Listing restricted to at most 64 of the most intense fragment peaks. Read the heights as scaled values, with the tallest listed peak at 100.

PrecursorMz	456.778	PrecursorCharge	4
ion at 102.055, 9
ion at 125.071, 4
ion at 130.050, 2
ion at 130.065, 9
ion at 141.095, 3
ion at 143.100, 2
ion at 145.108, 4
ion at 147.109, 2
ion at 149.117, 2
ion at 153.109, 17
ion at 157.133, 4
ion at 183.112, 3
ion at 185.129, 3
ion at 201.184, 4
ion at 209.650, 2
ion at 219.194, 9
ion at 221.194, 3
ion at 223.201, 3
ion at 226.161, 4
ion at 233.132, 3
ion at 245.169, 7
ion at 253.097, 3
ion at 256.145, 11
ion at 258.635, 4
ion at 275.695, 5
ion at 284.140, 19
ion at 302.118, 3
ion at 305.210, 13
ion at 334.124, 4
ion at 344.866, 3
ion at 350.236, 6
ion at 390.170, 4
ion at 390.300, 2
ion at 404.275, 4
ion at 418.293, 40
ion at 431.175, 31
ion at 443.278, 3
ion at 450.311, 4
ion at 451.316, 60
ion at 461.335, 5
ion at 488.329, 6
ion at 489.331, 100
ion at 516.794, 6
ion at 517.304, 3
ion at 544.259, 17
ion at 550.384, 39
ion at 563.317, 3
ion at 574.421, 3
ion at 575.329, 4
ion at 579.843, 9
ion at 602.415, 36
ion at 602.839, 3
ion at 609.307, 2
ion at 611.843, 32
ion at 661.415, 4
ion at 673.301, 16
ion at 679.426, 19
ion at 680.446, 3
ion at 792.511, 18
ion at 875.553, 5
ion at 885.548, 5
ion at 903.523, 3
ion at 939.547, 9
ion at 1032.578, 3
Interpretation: [iTRAQ8plex]-LALPWM[Oxidation]IEVK[iTRAQ8plex]
Probability correct: 0.99
Other possibilities: nothing close
PTMs: an iTRAQ 8-plex tag on the N-terminus, oxidation on M6 and an iTRAQ 8-plex tag on K10 | Chemical formula: C72[13C]14H142N18[15N]2O20S | Calculated monoisotopic mass: 1823.0840 Da | Cleavages seen: 9 of 9 | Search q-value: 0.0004 | Species: Phaeodactylum tricornutum | Residues the ladder does not order: none
Peak identities: 102.055 -> imm E; 157.133 -> internal AL-CO; 185.129 -> internal AL; 226.161 -> y1²⁺; 256.145 -> internal PW-CO; 275.695 -> y2²⁺; 284.140 -> internal PW; 305.210 -> intact tag; 390.170 -> internal M[Oxidation]IE; 390.300 -> a1; 418.293 -> b1; 431.175 -> internal PWM[Oxidation]; 451.316 -> y1; 461.335 -> a2; 489.331 -> b2; 544.259 -> internal LPWM[Oxidation]; 550.384 -> y2; 563.317 -> y6²⁺; 574.421 -> a3; 579.843 -> y7-CH4SO²⁺; 602.415 -> b3; 602.839 -> y7-H2O²⁺; 611.843 -> y7²⁺; 661.415 -> y3-H2O; 673.301 -> internal PWM[Oxidation]IE; 679.426 -> y3; 792.511 -> y4; 885.548 -> b5; 939.547 -> y5; 1032.578 -> b6

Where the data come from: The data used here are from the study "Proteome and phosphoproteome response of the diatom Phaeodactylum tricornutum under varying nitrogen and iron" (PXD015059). Sample species: Phaeodactylum tricornutum. Sample details: material: cells. The enzyme used for digestion was trypsin. MS used: LTQ Orbitrap Velos.